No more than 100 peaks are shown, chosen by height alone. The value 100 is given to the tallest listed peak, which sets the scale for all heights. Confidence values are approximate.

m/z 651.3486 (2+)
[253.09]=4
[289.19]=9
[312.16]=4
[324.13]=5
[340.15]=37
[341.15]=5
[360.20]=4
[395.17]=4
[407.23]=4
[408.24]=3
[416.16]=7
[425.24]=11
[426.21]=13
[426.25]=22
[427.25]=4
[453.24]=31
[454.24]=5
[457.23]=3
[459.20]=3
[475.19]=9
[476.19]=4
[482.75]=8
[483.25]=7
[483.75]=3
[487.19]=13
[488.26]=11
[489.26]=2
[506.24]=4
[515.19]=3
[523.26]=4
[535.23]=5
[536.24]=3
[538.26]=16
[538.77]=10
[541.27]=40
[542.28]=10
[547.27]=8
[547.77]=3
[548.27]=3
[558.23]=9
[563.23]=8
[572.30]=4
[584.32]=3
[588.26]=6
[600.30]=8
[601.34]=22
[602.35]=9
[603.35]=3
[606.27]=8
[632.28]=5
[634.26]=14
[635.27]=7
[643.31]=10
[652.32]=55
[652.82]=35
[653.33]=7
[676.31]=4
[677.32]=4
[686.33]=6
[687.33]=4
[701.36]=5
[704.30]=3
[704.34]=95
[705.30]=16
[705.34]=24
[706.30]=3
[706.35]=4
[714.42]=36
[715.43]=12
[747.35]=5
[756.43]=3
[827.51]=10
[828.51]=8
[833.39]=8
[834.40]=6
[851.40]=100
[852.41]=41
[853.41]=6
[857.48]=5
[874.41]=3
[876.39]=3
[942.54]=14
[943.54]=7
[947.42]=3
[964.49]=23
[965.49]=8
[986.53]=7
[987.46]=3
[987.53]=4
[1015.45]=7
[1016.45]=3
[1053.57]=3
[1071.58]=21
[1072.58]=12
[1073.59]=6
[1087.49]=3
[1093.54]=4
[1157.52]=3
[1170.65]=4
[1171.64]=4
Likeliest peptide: MVEDIILQNAR
Match probability: 0.50
Could also be: MVEDILIQNAR 0.50
Peak annotations for the leading candidate:
y3 360.20
b4 475.19
b4 iso1 476.19
y4 488.26
y4 iso1 489.26
y5-17 584.32
b5 588.26
y5 601.34
y5 iso1 602.35
y5 iso2 603.35
b6 701.36
y6 714.42
y6 iso1 715.43
y7 827.51
y7 iso1 828.51
y8 942.54
y8 iso1 943.54
y9-18 1053.57
y9 1071.58
y9 iso1 1072.58
y9 iso2 1073.59
y10 1170.65

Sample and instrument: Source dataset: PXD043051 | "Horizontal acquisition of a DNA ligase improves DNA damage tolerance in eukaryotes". The sample was prepared from Adineta vaga. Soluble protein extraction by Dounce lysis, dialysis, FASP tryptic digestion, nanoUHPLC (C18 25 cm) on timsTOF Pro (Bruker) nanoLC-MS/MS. Protease for the digest: trypsin. These spectra were measured on timsTOF Pro.